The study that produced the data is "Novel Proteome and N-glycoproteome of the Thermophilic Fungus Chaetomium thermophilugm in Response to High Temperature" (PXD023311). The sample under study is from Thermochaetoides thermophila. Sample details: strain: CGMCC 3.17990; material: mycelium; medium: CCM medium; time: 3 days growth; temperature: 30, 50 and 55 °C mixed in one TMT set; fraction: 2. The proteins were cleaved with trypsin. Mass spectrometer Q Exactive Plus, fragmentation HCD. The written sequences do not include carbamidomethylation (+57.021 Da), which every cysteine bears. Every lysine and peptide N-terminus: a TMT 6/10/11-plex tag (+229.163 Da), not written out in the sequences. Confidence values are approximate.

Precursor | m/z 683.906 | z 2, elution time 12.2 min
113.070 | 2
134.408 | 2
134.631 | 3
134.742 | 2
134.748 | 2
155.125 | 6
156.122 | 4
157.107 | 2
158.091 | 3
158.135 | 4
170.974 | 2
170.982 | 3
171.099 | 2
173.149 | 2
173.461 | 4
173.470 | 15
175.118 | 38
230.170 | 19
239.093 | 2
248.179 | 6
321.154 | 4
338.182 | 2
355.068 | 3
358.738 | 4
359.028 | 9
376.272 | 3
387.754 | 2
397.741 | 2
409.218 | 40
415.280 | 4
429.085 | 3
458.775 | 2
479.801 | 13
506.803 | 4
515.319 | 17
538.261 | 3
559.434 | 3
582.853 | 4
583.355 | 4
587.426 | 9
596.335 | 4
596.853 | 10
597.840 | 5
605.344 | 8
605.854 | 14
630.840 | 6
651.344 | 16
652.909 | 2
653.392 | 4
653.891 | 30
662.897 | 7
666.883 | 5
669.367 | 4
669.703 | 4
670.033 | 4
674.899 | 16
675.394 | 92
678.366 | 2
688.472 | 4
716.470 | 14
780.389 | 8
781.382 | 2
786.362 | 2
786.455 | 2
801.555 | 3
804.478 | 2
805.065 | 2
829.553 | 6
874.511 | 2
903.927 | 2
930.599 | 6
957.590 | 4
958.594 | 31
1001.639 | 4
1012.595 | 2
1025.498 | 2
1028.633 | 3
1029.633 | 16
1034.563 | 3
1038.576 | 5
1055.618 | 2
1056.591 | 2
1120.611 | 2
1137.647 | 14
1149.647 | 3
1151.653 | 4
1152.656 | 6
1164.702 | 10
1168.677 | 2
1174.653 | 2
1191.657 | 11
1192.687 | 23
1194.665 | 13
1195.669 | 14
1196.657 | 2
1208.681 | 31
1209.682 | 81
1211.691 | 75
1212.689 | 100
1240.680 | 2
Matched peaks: 175.12 [y(1) +R]; 338.18 [y(2) +Y]; 409.22 [y(3) +A]; 538.26 [y(4) +E]; 651.34 [y(5) +I]; 780.39 [y(6) +E]; 587.43 [b(1) +K]; 716.47 [b(2) +E]; 829.55 [b(3) +I]; 958.59 [b(4) +E]; 479.80 [b(4)++]; 1029.63 [b(5) +A]; 515.32 [b(5)++]; 1192.69 [b(6) +Y]; 596.85 [b(6)++]; 157.11 [y(1)-H2O]; 158.09 [y(1)-NH3]; 321.15 [y(2)-NH3]; 506.80 [b(5)-NH3++]; 559.43 [a(1)]; 688.47 [a(2)]; 801.56 [a(3)]; 930.60 [a(4)]; 1001.64 [a(5)]; 1164.70 [a(6)]; 674.90 [prec-H2O++]; 675.39 [prec-NH3++]; 230.17 [whole tag]
Best match: KEIEAYR, probability 0.99
PTMs: only the fixed ones
Monoisotopic mass: 1365.8022 Da
Intensity explained: 41%
Protein: V-type proton ATPase subunit G (CTHT_0045530, G0S9E2)
Location: 43-49
Organism: Chaetomium thermophilum
Neutral mass: 1365.797 Da